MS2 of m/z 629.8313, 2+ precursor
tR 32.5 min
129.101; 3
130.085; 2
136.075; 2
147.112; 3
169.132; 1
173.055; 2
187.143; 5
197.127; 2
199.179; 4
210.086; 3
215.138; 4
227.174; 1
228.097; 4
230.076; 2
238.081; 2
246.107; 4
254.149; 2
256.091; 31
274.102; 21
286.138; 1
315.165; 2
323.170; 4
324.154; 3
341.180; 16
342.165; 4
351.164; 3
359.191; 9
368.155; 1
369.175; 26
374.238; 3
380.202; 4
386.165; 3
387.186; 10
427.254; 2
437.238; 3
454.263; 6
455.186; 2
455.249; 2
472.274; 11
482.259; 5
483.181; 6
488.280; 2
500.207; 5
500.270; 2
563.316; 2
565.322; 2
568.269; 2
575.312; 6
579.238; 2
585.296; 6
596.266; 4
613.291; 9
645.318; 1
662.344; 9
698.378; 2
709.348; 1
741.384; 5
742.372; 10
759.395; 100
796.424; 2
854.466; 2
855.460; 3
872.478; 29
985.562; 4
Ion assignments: [(147.112, "y1+ +K"), (374.238, "y3+ +NL"), (488.280, "y4+ +N"), (575.312, "y5+ +S"), (662.344, "y6+ +S"), (759.395, "y7+ +P"), (380.202, "y7++"), (872.478, "y8+ +L"), (985.562, "y9+ +I"), (173.055, "b2+ +N[Deamidated]G"), (274.102, "b3+ +T"), (387.186, "b4+ +I"), (500.270, "b5+ +L"), (129.101, "y1-H2O+"), (130.085, "y1-NH3+"), (645.318, "y6-NH3+"), (741.384, "y7-H2O+"), (742.372, "y7-NH3+"), (854.466, "y8-H2O+"), (855.460, "y8-NH3+"), (563.316, "y11-H2O++"), (256.091, "b3-H2O+"), (369.175, "b4-H2O+"), (482.259, "b5-H2O+"), (246.107, "a3+"), (359.191, "a4+"), (472.274, "a5+"), (187.143, "internal TI-CO"), (197.127, "internal TI-H2O"), (199.179, "internal IL-CO"), (215.138, "internal TI"), (227.174, "internal IL"), (386.165, "internal PSSN"), (500.207, "internal PSSNN"), (613.291, "internal PSSNNL")]
ID: N[Deamidated]GTILPSSNNLK, probability 0.99
PTMs: deamidation on N1 | Calculated monoisotopic mass: 1257.6565 Da | Share of listed intensity explained: 79% | Bonds covered: 9 of 11 | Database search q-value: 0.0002 | Organism: Flavobacterium johnsoniae

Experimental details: Source organism: Flavobacterium johnsoniae UW101. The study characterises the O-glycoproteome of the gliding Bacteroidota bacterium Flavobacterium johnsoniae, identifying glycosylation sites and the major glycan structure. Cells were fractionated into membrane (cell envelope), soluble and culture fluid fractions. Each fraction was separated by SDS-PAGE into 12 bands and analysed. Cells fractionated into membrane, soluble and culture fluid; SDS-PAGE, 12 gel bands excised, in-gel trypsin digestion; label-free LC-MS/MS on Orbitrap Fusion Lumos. The sample: strain: UW101; material: soluble fraction; extract: SDS-PAGE gel bands, trypsin digest. The enzyme used for digestion was trypsin. Acquisition was done on Orbitrap Fusion Lumos.